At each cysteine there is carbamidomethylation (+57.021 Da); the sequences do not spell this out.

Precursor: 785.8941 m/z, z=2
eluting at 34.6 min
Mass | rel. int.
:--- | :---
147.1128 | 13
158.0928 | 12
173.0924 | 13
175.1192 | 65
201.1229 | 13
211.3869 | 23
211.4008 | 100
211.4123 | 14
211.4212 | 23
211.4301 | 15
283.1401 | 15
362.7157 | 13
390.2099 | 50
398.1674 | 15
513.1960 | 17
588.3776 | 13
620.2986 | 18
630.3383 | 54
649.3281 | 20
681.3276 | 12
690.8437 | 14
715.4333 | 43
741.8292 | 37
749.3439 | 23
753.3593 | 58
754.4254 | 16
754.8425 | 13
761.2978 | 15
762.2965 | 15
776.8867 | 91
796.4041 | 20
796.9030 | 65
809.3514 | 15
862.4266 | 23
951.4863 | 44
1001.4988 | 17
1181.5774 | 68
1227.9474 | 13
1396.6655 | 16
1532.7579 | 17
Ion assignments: y1 +R = 175.1192, y3 +QS = 390.2099, y5 +TE = 620.2986, y6 +E = 749.3439, y7 +L = 862.4266, y10^2 +IQR = 630.3383, b8 = 951.4863, b10 +TE = 1181.5774, b12 +QS = 1396.6655, y1-NH3 = 158.0928, y8-NH3 = 1001.4988, parent-H2O^2 = 776.8867
Sequences that fit:
1. (pyro)-QAEIQRLETEQSR - 99%
Modifications: cyclisation to pyroglutamate on the N-terminus | Share of listed intensity explained: 42% | Bond coverage: 6 of 12 | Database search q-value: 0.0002 | Source protein: HlyD family of secretion proteins (hlyD, P74175) | Measured neutral mass: 1569.774 Da

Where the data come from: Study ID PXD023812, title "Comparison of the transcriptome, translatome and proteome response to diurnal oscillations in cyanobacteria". The specimen is from Synechocystis sp. PCC 6803 substr. GT-I. The sample: strain: PCC 6803 substrain GT-I; material: cells; medium: BG-11; setting: turbidostat photobioreactor, artificial day-night light regime, 7% CO2. Proteolytic enzyme: trypsin. Mass spectrometer: Q Exactive HF. Fragmentation method: HCD.